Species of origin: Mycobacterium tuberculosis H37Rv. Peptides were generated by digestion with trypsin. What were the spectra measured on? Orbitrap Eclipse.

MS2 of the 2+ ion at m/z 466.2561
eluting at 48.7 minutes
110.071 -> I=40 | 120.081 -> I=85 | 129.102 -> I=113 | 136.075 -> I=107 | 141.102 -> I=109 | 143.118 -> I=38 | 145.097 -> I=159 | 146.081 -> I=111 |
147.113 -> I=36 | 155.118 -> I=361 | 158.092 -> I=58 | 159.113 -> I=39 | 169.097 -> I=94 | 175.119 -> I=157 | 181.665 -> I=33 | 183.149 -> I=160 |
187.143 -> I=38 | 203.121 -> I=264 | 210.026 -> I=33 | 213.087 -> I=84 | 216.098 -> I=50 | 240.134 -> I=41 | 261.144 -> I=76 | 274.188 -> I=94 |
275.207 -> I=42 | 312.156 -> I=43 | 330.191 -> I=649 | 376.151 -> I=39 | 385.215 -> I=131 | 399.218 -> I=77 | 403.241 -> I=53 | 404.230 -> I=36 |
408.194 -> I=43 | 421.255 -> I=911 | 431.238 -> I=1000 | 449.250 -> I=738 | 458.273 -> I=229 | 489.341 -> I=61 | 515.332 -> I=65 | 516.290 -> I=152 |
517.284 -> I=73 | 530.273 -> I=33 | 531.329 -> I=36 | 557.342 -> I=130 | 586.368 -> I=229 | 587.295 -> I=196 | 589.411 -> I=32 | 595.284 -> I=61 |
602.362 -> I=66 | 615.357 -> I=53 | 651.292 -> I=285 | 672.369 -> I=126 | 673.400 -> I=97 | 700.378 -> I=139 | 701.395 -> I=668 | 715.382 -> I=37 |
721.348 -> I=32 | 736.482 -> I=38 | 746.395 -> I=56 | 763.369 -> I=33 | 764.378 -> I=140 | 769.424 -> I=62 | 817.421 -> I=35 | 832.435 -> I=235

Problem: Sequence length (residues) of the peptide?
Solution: 8 residues in total.

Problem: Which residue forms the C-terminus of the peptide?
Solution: Arginine [R].

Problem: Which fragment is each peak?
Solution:
* 701.40 = y6+
* 203.12 = a2+
* 832.44 = y7+
* 586.37 = y5+
* 175.12 = y1+
* 274.19 = y2+
* 515.33 = y4+
* 158.09 = y1-NH3+

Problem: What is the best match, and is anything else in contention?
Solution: VMDAQIVR - 0.99
Another precursor seems to contribute: YPDVPVSR, charge 2, m/z 466.75; its peaks: b3+ 376.15, y4+ 458.27, y5+ 557.34, y6+ 672.37, y7+ 769.42